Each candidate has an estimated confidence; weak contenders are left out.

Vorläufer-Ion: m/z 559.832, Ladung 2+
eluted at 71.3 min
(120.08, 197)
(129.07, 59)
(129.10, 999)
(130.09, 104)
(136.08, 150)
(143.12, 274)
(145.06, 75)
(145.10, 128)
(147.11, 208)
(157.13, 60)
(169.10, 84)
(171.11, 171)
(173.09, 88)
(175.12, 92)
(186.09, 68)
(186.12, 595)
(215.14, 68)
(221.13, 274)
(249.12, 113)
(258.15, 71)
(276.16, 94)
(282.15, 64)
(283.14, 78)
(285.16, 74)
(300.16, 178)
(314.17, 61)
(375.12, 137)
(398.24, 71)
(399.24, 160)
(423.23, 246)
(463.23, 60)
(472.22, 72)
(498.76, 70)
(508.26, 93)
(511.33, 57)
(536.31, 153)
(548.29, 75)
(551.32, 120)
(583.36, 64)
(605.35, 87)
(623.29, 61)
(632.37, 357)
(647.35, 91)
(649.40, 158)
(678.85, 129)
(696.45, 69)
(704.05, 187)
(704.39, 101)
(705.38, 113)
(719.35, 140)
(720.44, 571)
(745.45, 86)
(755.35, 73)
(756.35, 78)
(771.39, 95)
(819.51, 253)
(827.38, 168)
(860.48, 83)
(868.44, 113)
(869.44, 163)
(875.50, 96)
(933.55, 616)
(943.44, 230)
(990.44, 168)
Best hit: GKNVALIFEK
Estimated probability: 99%
Modified residues: none
Peak identities: {"120.08": "immonium F", "129.10": "y1-H2O+", "130.09": "y1-NH3+", "143.12": "VA-CO internal", "147.11": "y1+", "169.10": "b2-NH3+", "171.11": "VA internal", "186.12": "b2+", "258.15": "y2-H2O+", "276.16": "y2+", "282.15": "b3-H2O+", "283.14": "b3-NH3+", "285.16": "NVA internal", "300.16": "b3+", "398.24": "NVAL internal", "399.24": "b4+", "423.23": "y3+", "536.31": "y4+", "551.32": "precursor-NH3++", "583.36": "b6+", "632.37": "y5-NH3+", "649.40": "y5+", "696.45": "b7+", "720.44": "y6+", "819.51": "y7+", "933.55": "y8+"}

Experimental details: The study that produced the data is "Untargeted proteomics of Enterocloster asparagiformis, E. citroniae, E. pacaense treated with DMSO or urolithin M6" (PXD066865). Digested with trypsin. Tandem mass spectra were obtained on Orbitrap Fusion.